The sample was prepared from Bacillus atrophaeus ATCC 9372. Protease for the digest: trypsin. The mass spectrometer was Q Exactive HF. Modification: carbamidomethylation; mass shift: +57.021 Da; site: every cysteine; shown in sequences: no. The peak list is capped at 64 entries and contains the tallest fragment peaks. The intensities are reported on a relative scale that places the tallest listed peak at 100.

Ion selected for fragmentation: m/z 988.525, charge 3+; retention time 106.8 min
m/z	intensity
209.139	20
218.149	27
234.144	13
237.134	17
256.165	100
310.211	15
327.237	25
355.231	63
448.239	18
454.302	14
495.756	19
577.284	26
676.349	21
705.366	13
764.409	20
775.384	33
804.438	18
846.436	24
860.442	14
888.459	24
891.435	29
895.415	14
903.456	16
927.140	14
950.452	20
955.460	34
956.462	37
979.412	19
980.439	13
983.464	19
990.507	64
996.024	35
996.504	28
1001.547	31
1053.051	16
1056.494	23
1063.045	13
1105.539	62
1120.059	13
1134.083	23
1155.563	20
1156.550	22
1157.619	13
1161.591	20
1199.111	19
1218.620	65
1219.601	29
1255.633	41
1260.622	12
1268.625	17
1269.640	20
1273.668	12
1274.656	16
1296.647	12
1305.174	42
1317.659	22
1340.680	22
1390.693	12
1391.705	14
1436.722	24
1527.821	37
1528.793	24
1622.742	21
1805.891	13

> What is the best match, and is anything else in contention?
- ALAVVNEYLGKDYPLVIN(+0.98)GEKVETEAK (prob. 99%)

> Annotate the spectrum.
y2+ (218.149); y4+ (448.239); y5+ (577.284); y6+ (676.349); y7+ (804.438); y9+ (990.507); y9++ (495.756); y10+ (1105.539); y11+ (1218.620); y14+ (1527.821); y14++ (764.409); y16+ (1805.891); y16++ (903.456); y18++ (996.024); y20++ (1134.083); y22++ (1255.633); y23++ (1305.174); b3+ (256.165); b4+ (355.231); b5+ (454.302); b8+ (860.442); b12+ (1273.668); b13+ (1436.722); y23-NH3++ (1296.647); a4+ (327.237); int PLV (310.211)

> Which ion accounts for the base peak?
Ion b3+ is the peak at m/z 256.165: the first 3 residues (ALA), charge 1+.

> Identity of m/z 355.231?
For m/z 355.231, the assignment is b4+: the first 4 residues (ALAV), charge 1+.